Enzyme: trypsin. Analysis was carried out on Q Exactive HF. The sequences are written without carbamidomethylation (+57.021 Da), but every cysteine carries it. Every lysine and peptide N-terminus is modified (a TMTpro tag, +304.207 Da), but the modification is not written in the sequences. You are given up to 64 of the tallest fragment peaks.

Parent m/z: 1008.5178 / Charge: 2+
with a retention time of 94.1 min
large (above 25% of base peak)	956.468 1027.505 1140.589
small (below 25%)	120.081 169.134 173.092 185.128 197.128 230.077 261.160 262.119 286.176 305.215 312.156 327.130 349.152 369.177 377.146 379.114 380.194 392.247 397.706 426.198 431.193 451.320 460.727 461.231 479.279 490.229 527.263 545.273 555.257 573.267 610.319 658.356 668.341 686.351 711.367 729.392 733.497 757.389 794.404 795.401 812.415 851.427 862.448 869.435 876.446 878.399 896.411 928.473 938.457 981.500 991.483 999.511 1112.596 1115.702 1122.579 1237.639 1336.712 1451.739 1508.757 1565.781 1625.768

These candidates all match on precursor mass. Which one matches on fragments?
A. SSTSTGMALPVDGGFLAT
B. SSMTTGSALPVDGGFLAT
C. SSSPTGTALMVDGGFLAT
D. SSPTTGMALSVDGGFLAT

It's B: SSMTTGSALPVDGGFLAT.

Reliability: secure, 99%
Marked peaks: 876.446 y9 | 392.247 b1 | 479.279 b2 | 610.319 b3 | 711.367 b4 | 812.415 b5 | 869.435 b6 | 956.468 b7 | 1027.505 b8 | 1140.589 b9 | 1237.639 b10 | 1336.712 b11 | 1451.739 b12 | 1508.757 b13 | 1565.781 b14 | 173.092 y2-H2O | 286.176 y3-H2O | 794.404 b5-H2O | 851.427 b6-H2O | 938.457 b7-H2O | 1122.579 b9-H2O | 928.473 a7 | 1112.596 a9 | 999.511 precursor-H2O²⁺ | 169.134 internal PV-CO | 185.128 internal AL | 197.128 internal PV | 230.077 internal DGG | 261.160 internal FL | 262.119 internal GGF | 312.156 internal PVD | 369.177 internal PVDG | 377.146 internal DGGF | 426.198 internal PVDGG | 573.267 internal PVDGGF | 120.081 imm(F) | 305.215 whole tag